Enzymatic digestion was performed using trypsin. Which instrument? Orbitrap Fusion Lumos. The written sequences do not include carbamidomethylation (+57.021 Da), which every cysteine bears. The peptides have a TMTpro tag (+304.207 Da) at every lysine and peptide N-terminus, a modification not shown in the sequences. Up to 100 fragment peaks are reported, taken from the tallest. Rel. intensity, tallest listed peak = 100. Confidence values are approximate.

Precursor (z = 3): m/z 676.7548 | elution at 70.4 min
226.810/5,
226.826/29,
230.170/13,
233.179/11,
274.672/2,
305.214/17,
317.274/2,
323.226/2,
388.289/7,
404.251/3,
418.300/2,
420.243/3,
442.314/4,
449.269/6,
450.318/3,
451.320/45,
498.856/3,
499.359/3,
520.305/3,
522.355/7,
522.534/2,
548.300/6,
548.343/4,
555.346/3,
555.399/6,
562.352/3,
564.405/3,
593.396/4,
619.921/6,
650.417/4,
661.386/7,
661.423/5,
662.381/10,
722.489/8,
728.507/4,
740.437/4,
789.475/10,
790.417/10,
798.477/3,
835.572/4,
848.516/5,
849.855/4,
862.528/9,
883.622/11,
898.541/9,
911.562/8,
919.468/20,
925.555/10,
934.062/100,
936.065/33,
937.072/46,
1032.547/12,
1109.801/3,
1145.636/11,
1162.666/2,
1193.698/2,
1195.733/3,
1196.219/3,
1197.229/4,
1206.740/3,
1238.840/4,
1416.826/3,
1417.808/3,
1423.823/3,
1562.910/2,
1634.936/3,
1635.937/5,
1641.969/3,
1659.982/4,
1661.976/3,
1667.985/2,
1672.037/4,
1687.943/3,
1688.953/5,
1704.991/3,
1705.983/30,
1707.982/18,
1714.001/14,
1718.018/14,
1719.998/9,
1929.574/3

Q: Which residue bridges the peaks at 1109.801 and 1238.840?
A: It works out to 129.039, which fits glutamate (E) (residue mass 129.043).

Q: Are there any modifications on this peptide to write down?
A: Yes, the peptide carries formylation on S1.

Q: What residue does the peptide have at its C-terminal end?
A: Lysine, symbol K.

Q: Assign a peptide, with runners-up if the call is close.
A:
  S[+27.9949]QLEEIIKK (prob. 0.90)

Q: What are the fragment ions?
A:
y1+ 451.320
y2+ 883.622
y2++ 442.314
y3++ 498.856
y4+ 1109.801
y4++ 555.399
y5+ 1238.840
y5++ 619.921
b1+ 420.243
b2+ 548.300
b3+ 661.386
b4+ 790.417
b5+ 919.468
b6+ 1032.547
b7+ 1145.636
b8++ 789.475
a2+ 520.305
tag ion 305.214
y3++ M+1 499.359

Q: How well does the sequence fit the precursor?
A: Referenced to the computed m/z of 676.7556, the error is -1.1 ppm.